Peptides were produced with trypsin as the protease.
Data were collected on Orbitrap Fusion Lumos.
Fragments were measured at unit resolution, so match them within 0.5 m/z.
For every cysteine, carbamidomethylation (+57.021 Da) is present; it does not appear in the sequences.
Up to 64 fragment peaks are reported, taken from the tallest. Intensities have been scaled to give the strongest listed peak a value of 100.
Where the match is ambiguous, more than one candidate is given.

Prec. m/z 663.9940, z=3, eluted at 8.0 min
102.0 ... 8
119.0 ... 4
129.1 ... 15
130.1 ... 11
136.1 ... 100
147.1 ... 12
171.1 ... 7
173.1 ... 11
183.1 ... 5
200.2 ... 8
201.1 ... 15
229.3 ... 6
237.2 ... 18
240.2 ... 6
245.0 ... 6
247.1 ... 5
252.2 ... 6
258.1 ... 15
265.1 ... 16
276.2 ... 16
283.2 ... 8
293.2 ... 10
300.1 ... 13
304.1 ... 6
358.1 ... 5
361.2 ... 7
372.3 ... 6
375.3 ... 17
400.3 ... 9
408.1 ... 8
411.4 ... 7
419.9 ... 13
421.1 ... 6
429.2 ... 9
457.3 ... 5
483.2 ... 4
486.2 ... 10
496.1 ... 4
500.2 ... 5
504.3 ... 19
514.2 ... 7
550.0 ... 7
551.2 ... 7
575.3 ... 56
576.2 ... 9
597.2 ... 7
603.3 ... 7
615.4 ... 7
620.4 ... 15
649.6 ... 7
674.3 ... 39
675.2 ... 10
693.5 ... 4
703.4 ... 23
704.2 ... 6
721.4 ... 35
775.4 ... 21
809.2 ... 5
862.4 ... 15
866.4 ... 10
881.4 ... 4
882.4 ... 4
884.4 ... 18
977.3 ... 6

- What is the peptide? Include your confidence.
  KASIGYTYEDSTVAEVEK (confidence 99%)

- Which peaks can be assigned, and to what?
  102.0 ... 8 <?>
119.0 ... 4 <?>
129.1 ... 15 <y1-H2O>
130.1 ... 11 <?>
136.1 ... 100 <Y immonium>
147.1 ... 12 <y1>
171.1 ... 7 <?>
173.1 ... 11 <?>
183.1 ... 5 <b2-NH3>
200.2 ... 8 <b2>
201.1 ... 15 <b4++>
229.3 ... 6 <b5++>
237.2 ... 18 <?>
240.2 ... 6 <?>
245.0 ... 6 <?>
247.1 ... 5 <?>
252.2 ... 6 <?>
258.1 ... 15 <y2-H2O>
265.1 ... 16 <?>
276.2 ... 16 <y2>
283.2 ... 8 <?>
293.2 ... 10 <?>
300.1 ... 13 <?>
304.1 ... 6 <?>
358.1 ... 5 <?>
361.2 ... 7 <b7++>
372.3 ... 6 <a4>
375.3 ... 17 <y3>
400.3 ... 9 <b4>
408.1 ... 8 <?>
411.4 ... 7 <?>
419.9 ... 13 <?>
421.1 ... 6 <?>
429.2 ... 9 <?>
457.3 ... 5 <b5>
483.2 ... 4 <?>
486.2 ... 10 <y4-H2O>
496.1 ... 4 <?>
500.2 ... 5 <?>
504.3 ... 19 <y4>
514.2 ... 7 <?>
550.0 ... 7 <?>
551.2 ... 7 <?>
575.3 ... 56 <y5>
576.2 ... 9 <y5 iso1>
597.2 ... 7 <?>
603.3 ... 7 <b6-NH3>
615.4 ... 7 <?>
620.4 ... 15 <b6>
649.6 ... 7 <?>
674.3 ... 39 <y6>
675.2 ... 10 <y6 iso1>
693.5 ... 4 <?>
703.4 ... 23 <b7-H2O>
704.2 ... 6 <b7-H2O iso1>
721.4 ... 35 <b7>
775.4 ... 21 <y7>
809.2 ... 5 <?>
862.4 ... 15 <y8>
866.4 ... 10 <b8-H2O>
881.4 ... 4 <?>
882.4 ... 4 <?>
884.4 ... 18 <b8>
977.3 ... 6 <?>

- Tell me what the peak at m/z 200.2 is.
  That peak, m/z 200.2, is b2: the first 2 residues (KA), charge 1+.